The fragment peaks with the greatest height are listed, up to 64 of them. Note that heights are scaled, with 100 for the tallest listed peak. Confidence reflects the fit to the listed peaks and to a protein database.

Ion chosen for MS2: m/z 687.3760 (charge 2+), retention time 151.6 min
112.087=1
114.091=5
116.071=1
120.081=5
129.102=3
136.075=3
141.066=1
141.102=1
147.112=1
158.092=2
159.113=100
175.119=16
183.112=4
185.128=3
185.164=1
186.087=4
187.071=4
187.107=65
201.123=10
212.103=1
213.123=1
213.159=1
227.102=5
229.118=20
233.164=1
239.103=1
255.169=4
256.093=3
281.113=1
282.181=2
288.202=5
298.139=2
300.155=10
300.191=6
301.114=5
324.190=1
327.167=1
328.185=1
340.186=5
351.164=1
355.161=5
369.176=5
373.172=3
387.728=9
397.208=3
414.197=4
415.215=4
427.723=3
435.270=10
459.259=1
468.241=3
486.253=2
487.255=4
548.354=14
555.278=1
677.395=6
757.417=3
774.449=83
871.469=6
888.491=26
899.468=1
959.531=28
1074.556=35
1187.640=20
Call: SVLDANPELFIR
Estimated confidence: confident, 99%
Alternatives: none found
Mods: none
Intensity explained: 90%
Bonds covered: 10 of 11
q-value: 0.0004
Measured neutral mass: 1372.737 Da
Order not shown by the fragments: S1-V2
Ions assigned:
159.11,a2
774.45,y6
187.11,b2
1074.56,y9
959.53,y8
888.49,y7
1187.64,y10
229.12,int(LD)
175.12,y1
548.35,y4
201.12,int(LD-CO)
300.16,int(LDA)
435.27,y3
387.73,y6^2
300.19,b3
677.40,y5
871.47,y7-NH3
340.19,int(PEL)
227.10,int(PE)
120.08,imm F
288.20,y2
301.11,int(DAN)
187.07,int(DA)
415.22,b4
414.20,int(LDAN)
487.26,int(PELF)
186.09,int(AN)
397.21,b4-H2O
468.24,b5-H2O
757.42,y6-NH3
282.18,b3-H2O
486.25,b5
158.09,y1-NH3
213.16,int(VL)
212.10,int(NP)
185.16,int(VL-CO)
112.09,imm R-NH3
328.19,int(VLD)

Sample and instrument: The sample: organism: marine phytoplankton community (marine metagenome); material: seawater particulate biomass on GFF filter; setting: coastal Antarctic surface ocean, shipboard incubation; treatment: iron. enzyme=trypsin. Instrument used: Orbitrap Fusion.